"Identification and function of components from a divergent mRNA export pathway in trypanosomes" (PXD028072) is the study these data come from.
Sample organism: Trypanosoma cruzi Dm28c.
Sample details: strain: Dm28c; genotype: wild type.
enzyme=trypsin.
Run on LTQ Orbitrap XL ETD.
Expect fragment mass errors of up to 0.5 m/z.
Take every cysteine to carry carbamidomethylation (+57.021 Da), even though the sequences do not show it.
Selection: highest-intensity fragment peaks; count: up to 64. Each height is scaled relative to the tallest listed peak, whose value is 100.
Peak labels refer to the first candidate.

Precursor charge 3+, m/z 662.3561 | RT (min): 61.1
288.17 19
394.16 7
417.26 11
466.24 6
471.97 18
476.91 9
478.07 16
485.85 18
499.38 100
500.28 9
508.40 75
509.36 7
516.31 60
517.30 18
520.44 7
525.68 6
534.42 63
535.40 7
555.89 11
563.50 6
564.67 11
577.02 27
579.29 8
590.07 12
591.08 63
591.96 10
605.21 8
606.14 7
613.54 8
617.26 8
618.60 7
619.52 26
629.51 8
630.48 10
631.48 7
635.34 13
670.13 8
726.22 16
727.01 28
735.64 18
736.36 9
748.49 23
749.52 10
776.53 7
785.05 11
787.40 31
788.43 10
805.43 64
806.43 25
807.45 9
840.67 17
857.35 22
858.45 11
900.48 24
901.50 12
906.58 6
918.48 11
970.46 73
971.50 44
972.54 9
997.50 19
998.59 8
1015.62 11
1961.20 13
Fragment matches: 288.17 [y(2) +IR], 417.26 [y(3) +E], 516.31 [y(4) +V], 748.49 [y(6) +TM], 805.43 [y(7) +G], 918.48 [y(8) +L], 1015.62 [y(9) +P], 508.40 [y(9)^2+], 564.67 [y(10)^2+ +L], 466.24 [b(4)], 579.29 [b(5) +L], 857.35 [b(7) +YD], 970.46 [b(8) +L], 485.85 [b(8)^2+], 534.42 [b(9)^2+ +P], 591.08 [b(10)^2+ +L], 619.52 [b(11)^2+ +G], 670.13 [b(12)^2+ +T], 735.64 [b(13)^2+ +M], 785.05 [b(14)^2+ +V], 787.40 [y(7)-H2O], 900.48 [y(8)-H2O], 997.50 [y(9)-H2O], 499.38 [y(9)-H2O^2+], 555.89 [y(10)-H2O^2+], 613.54 [y(11)-H2O^2+], 476.91 [b(8)-H2O^2+], 840.67 [b(15)-H2O^2+], 517.30 [y(4) M+1], 749.52 [y(6) M+1], 788.43 [y(7)-H2O M+1], 806.43 [y(7) M+1], 858.45 [b(7) M+1], 901.50 [y(8)-H2O M+1], 971.50 [b(8) M+1], 998.59 [y(9)-H2O M+1]
Sequence: LSQHLYDLPLGTMVEIR
P(correct): 0.99
PTMs: none; Calculated monoisotopic mass: 1984.0452 Da; Error: +0.6 ppm; Share of listed intensity explained: 76%; Backbone bonds with an ion: 11 of 16; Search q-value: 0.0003; Source protein: NADH-cytochrome b5 reductase (TCDM_12526, V5AQN7); Position in protein: 128-144; Order not fixed by the main ion series: L1-H4, Y6-D7, I16-R17